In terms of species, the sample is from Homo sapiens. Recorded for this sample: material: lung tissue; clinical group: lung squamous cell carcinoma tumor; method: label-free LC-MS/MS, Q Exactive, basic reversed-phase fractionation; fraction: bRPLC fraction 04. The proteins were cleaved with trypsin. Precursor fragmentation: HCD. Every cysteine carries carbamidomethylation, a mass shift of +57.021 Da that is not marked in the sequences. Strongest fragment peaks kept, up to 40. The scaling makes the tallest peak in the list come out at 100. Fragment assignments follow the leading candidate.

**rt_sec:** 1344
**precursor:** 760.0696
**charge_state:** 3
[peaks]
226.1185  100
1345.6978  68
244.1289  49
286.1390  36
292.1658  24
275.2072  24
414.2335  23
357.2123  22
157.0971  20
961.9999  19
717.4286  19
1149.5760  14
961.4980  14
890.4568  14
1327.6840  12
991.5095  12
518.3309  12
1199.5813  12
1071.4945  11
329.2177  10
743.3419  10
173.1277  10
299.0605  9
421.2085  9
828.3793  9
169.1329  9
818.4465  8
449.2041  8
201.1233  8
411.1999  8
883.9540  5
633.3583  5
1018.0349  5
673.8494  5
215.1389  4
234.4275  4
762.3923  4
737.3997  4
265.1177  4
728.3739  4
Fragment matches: y2 +KK 275.2072 | y4 +KD 518.3309 | y5 +D 633.3583 | y6 +E 762.3923 | y8 +GA 890.4568 | y9 +T 991.5095 | y11 +SA 1149.5760 | y13 +PV 1345.6978 | y14(2+) +K 737.3997 | y18(2+) 961.4980 | y19(2+) +I 1018.0349 | b2 +[Carbamyl]-SL 244.1289 | b3 +I 357.2123 | b4 +G 414.2335 | y13-H2O 1327.6840 | b2-H2O 226.1185 | a3 329.2177 | int GV 157.0971 | int GVE 286.1390 | int YK 292.1658 | int EYK 421.2085 | int GVEY 449.2041 | y18(2+)+i 961.9999
What it could be:
  [Carbamyl]-SLIGVEYKPVSATGAEDKDKK (0.99)
Error: +0.8 ppm
Bond coverage: 12 of 20
Protein's organism: Homo sapiens
Order not shown by the fragments: S1-L2, V5-Y7, P9-V10, S11-A12, G14-A15, K18-D19